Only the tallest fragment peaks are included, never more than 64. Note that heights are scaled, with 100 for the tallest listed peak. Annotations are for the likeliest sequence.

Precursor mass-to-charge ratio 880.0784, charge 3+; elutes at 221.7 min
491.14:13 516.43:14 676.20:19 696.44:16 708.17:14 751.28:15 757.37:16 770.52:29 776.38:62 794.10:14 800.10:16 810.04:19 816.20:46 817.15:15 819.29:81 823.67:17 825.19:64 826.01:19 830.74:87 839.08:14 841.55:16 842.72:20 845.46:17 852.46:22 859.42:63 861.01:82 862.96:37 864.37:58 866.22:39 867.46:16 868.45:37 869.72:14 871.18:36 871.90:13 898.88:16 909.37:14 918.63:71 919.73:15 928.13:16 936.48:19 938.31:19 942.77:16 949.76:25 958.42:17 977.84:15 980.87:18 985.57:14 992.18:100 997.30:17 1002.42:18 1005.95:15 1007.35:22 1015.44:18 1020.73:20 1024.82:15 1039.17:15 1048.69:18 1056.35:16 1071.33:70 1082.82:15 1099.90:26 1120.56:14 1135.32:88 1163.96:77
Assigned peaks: 516.43 = b(5)++, 861.01 = b(11)++, 918.63 = b(12)++ or y(9), 992.18 = b(13)++, 1020.73 = b(14)++, 1071.33 = b(15)++, 1135.32 = b(17)++, 1163.96 = b(18)++
Hits:
- (tmt)-GC(cam)NIK(tmt)GEDDSWDFGTGAGFF (toss-up, 55%)
- anything else (toss-up, 45%)
Measured neutral mass: 2637.213 Da

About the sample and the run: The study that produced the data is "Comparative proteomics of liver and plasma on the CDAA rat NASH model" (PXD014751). The origin of the sample is Rattus norvegicus. Sample conditions: strain: Han Wistar (RjHan:WI); time: 12 weeks on diet; diet: CDAA and CSAA animals mixed in one TMT plex. Digestion protease: trypsin. Acquisition: CID on Orbitrap Fusion Lumos. Fragment m/z values are accurate only to about 0.5.